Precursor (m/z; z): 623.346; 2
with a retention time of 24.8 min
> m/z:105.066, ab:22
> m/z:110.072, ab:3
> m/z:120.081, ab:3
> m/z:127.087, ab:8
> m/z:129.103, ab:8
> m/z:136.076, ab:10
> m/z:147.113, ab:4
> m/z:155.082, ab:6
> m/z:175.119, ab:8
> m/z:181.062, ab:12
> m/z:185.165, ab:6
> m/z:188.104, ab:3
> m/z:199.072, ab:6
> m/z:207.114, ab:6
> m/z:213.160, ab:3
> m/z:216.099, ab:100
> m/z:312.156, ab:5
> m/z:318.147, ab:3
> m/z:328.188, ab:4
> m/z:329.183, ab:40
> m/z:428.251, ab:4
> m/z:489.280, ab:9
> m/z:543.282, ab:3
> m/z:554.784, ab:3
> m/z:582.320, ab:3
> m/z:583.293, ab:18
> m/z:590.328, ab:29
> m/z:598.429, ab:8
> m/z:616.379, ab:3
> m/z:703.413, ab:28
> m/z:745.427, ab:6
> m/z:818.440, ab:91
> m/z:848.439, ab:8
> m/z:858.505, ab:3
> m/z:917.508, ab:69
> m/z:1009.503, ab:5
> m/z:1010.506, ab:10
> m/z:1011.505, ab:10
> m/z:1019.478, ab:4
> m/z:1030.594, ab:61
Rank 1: SQLVDITSQVR (prob. 99%)
Formula: C52H92N16O19 | Theoretical neutral mass: 1244.6725 Da | Explained intensity: 74% | Bond coverage: 7 of 10 | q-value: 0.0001 | From protein: Secondary thiamine-phosphate synthase enzyme (SAMN02745219_03077, A0A1M6L7W2) | Measured neutral mass: 1244.677 Da
Fragment assignments:
| m/z | ion |
|---|---|
| 216.10 | b2 |
| 818.44 | y7 |
| 917.51 | y8 |
| 1030.59 | y9 |
| 329.18 | b3 |
| 590.33 | y5 |
| 703.41 | y6 |
| 489.28 | y4 |
| 175.12 | y1 |
| 185.17 | int LV-CO |
| 199.07 | b2-NH3 |
| 312.16 | b3-NH3 |
| 428.25 | b4 |
| 328.19 | int LVD |
| 188.10 | a2 |
| 213.16 | int LV |
| 543.28 | b5 |

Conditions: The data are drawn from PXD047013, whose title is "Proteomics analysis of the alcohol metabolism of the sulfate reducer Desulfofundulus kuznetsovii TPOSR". Material from Desulfofundulus sp. TPOSR was analysed. Sample details: strain: TPOSR (DSM 110707); genome: GCF_011393055.1; material: cells; treatment: lactate (20 mM) as electron donor; time: mid-exponential phase. Cleaved with trypsin. MS/MS on Orbitrap Exploris 480, fragmentation by HCD.